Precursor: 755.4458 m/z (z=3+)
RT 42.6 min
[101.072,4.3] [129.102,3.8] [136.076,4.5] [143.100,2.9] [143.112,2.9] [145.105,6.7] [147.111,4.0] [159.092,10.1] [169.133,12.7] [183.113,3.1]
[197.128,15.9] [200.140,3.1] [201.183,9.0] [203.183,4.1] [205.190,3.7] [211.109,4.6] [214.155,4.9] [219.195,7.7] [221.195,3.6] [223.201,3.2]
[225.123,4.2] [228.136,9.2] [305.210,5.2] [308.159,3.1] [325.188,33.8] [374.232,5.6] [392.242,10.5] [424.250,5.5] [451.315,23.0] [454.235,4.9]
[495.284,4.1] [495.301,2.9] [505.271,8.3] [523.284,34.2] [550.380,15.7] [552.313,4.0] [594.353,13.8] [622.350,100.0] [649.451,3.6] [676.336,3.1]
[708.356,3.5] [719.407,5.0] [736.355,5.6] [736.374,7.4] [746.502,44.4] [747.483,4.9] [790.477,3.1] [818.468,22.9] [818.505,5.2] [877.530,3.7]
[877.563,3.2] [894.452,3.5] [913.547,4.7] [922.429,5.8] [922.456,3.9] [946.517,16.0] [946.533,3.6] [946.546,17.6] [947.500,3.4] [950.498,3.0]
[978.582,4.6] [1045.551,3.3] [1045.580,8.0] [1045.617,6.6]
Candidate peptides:
* [iTRAQ8plex]-SMVPVQVQLTMPVVK[iTRAQ8plex] - very high, 99%
Molecular formula: C88[13C]14H178N24[15N]2O26S2; Calculated mass: 2263.3257 Da; Bonds covered: 13 of 14; Source protein: RCC1-like domain-containing protein (RCC1, A0ABI7ZWZ1); Residues: 199-213; Observed mass: 2263.316 Da; Order not shown by the fragments: Q8-L9
Explained peaks: {"b3": 622.350, "y4": 746.502, "b2": 523.284, "PVQ internal": 325.188, "y1": 451.315, "b5": 818.468, "VP internal": 197.128, "y2": 550.380, "a3": 594.353, "VP-CO internal": 169.133, "b1": 392.242, "b2-H2O": 505.271, "b7": 1045.617, "VPVQ internal": 424.250, "tag ion": 305.210, "b4": 719.407, "y6": 978.582, "a2": 495.284, "PVQVQ internal": 552.313, "y5": 877.530, "y3": 649.451, "b6": 946.533, "a5": 790.477}

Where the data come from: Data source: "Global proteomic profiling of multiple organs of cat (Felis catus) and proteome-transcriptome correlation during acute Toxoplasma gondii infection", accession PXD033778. Organism of origin: Felis catus. The sample: time: 7 days post-infection. The proteins underwent trypsin digestion. Source instrument: TripleTOF 5600.